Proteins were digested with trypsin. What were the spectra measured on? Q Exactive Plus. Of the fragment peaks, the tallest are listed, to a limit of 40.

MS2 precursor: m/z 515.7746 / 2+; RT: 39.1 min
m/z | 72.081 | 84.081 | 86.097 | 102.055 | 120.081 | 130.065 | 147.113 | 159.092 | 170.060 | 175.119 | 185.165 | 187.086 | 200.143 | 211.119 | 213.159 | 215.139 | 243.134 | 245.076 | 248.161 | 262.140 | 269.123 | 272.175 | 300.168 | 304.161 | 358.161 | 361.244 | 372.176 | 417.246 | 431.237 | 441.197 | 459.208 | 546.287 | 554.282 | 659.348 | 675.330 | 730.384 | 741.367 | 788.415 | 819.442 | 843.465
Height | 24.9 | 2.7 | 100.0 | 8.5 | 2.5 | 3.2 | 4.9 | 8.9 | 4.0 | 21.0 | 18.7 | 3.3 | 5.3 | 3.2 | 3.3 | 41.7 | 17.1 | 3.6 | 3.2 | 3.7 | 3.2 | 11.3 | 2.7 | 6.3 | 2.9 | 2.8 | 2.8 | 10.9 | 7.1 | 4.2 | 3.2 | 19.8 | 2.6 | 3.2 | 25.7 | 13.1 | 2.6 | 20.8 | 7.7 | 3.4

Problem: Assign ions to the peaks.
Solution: imm. L/I 86.097, a2+ 215.139, y5+ 675.330, y1+ 175.119, y6+ 788.415, y4+ 546.287, b2+ 243.134, y3+ 417.246, a1+ 102.055, y2+ 304.161, int(LEE) 372.176

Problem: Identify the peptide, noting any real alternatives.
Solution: {"ELLEEIER": 0.99}

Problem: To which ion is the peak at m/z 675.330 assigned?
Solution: The peak at m/z 675.330 comes from y5+, that is, the last 5 residues (EEIER), charge 1+.

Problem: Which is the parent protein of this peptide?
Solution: Plectin (PLEC, A0A8I3N0L9), residues 1332 to 1339.

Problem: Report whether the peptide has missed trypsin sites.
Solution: No.